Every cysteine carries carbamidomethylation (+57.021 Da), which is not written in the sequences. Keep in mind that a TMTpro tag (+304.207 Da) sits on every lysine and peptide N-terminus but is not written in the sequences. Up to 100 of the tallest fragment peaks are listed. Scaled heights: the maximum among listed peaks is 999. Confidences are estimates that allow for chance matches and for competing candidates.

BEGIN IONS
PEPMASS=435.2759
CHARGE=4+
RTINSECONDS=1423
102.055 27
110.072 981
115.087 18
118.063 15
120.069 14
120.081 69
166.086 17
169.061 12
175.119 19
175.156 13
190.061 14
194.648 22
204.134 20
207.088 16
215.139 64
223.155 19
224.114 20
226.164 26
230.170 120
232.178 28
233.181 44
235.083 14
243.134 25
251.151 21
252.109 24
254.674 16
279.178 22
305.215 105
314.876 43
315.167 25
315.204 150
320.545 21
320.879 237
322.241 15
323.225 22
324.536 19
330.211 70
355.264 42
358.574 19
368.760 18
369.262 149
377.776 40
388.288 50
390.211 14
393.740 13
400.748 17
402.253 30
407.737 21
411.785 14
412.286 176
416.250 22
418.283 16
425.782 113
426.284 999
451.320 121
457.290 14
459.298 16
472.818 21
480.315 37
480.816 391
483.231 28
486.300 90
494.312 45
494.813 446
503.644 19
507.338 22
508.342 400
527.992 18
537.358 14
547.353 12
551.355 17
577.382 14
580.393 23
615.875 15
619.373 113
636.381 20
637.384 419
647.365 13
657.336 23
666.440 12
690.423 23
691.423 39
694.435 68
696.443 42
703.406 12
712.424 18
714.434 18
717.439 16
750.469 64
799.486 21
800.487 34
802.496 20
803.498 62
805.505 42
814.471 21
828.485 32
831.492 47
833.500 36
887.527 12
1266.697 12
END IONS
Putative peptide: KNHLEGK
Confidence in the match: 0.99
Precursor mass error: +1.5 ppm
Explained intensity: 59%
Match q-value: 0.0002
Observed mass: 1737.074 Da
Order taken from the database: none
Ion assignments: b2²⁺ 426.28 | immonium H 110.07 | b3²⁺ 494.81 | y3 637.38 | y2 508.34 | b1²⁺ 369.26 | y1 451.32 | y3-H2O 619.37 | whole tag 305.22 | b3-NH3²⁺ 486.30 | b3³⁺ 330.21 | internal-LE-CO 215.14 | y4 750.47 | immonium E 102.06 | y1²⁺ 226.16 | internal-LE 243.13 | internal-NH 252.11 | internal-HL 251.15 | internal-NH-CO 224.11 | internal-HL-CO 223.16 | b4²⁺ 551.36 | y2²⁺ 254.67 | b5²⁺ 615.88 | y5 887.53

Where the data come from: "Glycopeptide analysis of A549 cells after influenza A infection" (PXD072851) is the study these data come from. Conditions of this sample: organism: Homo sapiens; influenza A virus; strain: A549; material: cells; fraction: F14. Enzyme: trypsin. Fragmentation used: HCD.